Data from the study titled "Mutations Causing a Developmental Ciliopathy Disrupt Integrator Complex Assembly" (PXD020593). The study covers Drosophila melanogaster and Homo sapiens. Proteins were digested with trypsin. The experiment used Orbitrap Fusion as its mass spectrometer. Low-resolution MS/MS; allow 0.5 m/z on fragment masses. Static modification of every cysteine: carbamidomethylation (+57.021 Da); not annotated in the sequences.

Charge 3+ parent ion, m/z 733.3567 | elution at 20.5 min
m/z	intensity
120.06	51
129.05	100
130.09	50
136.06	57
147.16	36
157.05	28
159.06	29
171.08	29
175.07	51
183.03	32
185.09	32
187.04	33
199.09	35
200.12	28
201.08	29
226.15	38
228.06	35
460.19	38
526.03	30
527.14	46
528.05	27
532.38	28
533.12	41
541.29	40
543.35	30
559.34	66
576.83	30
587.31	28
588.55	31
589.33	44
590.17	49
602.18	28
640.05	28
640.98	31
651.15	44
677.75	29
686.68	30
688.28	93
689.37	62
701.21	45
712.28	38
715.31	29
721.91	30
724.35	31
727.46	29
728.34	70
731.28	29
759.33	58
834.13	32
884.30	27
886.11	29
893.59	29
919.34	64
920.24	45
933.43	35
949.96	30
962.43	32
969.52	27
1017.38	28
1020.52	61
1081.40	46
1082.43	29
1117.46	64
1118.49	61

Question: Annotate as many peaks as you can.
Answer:
175.07 y1 +R
460.19 y4 +ALT
589.33 y5 +E
688.28 y6 +V
759.33 y7 +A
919.34 y8 +C
1020.52 y9 +T
1117.46 y10 +P
559.34 y10 2+
640.98 y11 2+ +Y
1081.40 b9
541.29 b9 2+
590.17 b10 2+ +P
962.43 b17 2+
157.05 y1-H2O
532.38 b9-H2O 2+
727.46 parent-H2O 3+
136.06 Imm-Y
920.24 y8 M+1
1082.43 b9 M+1

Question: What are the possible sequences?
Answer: KGDM[Oxidation]KLDNYPTCAVEALTR
Estimated probability: 99%

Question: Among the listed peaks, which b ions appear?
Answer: b9, b10 and b17.

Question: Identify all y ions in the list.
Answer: y1, y4, y5, y6, y7, y8, y9, y10 and y11.